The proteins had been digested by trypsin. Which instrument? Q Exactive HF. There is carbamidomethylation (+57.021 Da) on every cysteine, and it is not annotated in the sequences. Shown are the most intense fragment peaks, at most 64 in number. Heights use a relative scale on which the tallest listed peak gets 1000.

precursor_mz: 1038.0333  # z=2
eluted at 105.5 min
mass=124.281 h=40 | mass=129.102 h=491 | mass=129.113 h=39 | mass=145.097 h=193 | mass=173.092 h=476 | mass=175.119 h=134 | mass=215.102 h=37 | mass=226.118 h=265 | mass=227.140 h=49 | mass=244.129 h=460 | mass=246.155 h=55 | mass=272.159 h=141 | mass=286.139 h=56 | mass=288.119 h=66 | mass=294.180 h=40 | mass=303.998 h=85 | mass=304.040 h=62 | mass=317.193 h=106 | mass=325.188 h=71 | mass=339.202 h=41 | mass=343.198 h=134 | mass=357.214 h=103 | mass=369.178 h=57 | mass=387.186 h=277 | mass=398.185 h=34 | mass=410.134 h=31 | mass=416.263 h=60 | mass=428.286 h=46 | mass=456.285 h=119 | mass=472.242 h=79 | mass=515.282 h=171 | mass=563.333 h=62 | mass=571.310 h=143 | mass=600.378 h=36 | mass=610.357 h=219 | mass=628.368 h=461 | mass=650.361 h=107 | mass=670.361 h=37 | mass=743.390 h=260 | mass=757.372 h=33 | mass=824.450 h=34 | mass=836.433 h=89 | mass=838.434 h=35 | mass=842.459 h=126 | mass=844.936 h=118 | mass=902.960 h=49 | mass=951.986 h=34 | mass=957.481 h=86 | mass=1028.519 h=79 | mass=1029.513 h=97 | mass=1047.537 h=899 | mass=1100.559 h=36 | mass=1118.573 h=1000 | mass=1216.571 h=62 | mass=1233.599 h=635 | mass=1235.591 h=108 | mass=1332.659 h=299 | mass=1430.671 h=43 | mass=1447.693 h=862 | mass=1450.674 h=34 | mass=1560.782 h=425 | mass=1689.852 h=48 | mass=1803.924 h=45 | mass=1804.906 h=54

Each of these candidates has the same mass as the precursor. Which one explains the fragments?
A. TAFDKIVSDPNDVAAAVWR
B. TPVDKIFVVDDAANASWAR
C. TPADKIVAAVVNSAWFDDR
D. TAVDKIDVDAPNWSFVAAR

D
How many b and y ions does each candidate match? 3 for A, 3 for B, 1 for C and 25 for D.

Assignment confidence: 0.99
Peak identities: 1118.573 -> y10; 1047.537 -> y9; 1447.693 -> y13; 1233.599 -> y11; 173.092 -> b2; 628.368 -> b6; 244.129 -> internal-DK; 1560.782 -> y14; 1332.659 -> y12; 387.186 -> b4; 743.390 -> b7; 610.357 -> b6-H2O; 145.097 -> a2; 515.282 -> b5; 272.159 -> b3; 343.198 -> internal-VDK; 175.119 -> y1; 842.459 -> b8; 844.936 -> y15 2+; 650.361 -> y6; 317.193 -> y3; 357.214 -> internal-DKI; 1029.513 -> p-NH3 2+; 836.433 -> y7; 957.481 -> b9; 472.242 -> internal-DKID; 1028.519 -> b10; 1216.571 -> y11-NH3; 563.333 -> y5; 416.263 -> y4; 369.178 -> b4-H2O; 286.139 -> internal-AVD; 246.155 -> y2; 1803.924 -> y16; 1430.671 -> y13-NH3; 129.113 -> immonium R; 215.102 -> internal-VD; 1100.559 -> y10-H2O; 951.986 -> y17 2+; 398.185 -> internal-PNW; 824.450 -> b8-H2O